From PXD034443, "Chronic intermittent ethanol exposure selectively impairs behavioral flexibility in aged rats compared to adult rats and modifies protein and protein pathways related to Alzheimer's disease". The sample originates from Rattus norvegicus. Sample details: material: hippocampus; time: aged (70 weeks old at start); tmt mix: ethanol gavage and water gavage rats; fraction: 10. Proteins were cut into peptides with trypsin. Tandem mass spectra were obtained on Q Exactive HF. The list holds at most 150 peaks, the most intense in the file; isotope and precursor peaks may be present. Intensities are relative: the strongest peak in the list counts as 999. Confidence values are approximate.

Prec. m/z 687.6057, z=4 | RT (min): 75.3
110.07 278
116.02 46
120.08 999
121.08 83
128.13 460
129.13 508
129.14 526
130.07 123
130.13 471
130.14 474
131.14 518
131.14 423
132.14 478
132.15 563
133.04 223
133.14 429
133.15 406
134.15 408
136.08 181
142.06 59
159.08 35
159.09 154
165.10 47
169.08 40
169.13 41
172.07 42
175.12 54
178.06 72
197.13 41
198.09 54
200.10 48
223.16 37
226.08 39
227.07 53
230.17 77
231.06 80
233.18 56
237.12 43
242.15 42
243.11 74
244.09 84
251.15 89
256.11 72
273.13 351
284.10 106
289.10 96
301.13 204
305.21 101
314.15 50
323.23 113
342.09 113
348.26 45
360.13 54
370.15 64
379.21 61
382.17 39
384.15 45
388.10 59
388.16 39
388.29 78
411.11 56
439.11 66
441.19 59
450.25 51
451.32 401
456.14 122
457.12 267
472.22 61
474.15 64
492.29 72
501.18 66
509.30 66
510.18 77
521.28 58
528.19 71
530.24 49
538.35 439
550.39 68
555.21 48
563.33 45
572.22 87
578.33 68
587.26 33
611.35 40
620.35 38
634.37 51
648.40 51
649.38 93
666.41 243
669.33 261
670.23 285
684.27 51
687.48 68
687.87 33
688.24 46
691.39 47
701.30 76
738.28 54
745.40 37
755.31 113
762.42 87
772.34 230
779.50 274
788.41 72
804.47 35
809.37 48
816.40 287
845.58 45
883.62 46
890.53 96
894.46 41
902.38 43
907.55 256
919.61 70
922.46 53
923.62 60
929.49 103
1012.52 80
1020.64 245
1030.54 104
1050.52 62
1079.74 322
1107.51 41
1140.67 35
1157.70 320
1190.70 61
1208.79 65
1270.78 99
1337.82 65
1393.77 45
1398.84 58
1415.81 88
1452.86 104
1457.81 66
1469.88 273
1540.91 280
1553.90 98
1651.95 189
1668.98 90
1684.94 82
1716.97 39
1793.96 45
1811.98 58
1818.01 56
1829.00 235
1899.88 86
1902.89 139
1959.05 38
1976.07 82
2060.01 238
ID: NWSAAGNAFC(cam)QAAQLHLQLQSK(tmtpro) [99%]
Mods: carbamidomethylation on C10 and a TMTpro tag on K22
Molecular formula: C114[13C]7H188N34[15N]2O35S
Error: +0.1 ppm
Cleavages seen: 19 of 21
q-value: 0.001
Protein: Alpha-soluble NSF attachment protein (Napa, P54921)
Protein positions: 57-78
Organism: Rattus norvegicus
Residues the ladder does not order: N1-W2
Assignments: imm. H (110.07); imm. F (120.08); imm. F 13C (121.08); tag reporter (128.13); tag reporter (129.13); tag reporter (129.14); tag reporter (130.13); tag reporter (130.14); tag reporter (131.14); tag reporter (131.14); tag reporter (132.14); tag reporter (132.15); imm. C(cam) (133.04); tag reporter (133.14); tag reporter (133.15); tag reporter (134.15); SA internal (159.08); imm. W (159.09); GN internal (172.07); QA internal (200.10); LH-CO internal (223.16); QL internal (242.15); AGN internal (243.11); LH internal (251.15); a2 (273.13); b2-NH3 (284.10); C(cam)Q internal (289.10); b2 (301.13); tag ion (305.21); AAGN internal (314.15); C(cam)QA internal (360.13); b3-H2O (370.15); QLH internal (379.21); b3 (388.16); b4-H2O (441.19); AQLH internal (450.25); y1 (451.32); QLHL internal (492.29); b5 (530.24); y2 (538.35); b6 (587.26); y3-H2O (648.40); y3-NH3 (649.38); y3 (666.41); b7-NH3 (684.27); b7 (701.30); b8-NH3 (755.31); b8 (772.34); y4 (779.50); y5-NH3 (890.53); b9-NH3 (902.38); y5 (907.55); y6 (1020.64); y7-NH3 (1140.67); y7 (1157.70); y8 (1270.78); y9 (1398.84); y10-NH3 (1452.86); y10 (1469.88); y11 (1540.91); y12-NH3 (1651.95); y12 (1668.98); y13-NH3 (1811.98); y13 (1829.00); y14-NH3 (1959.05); y14 (1976.07)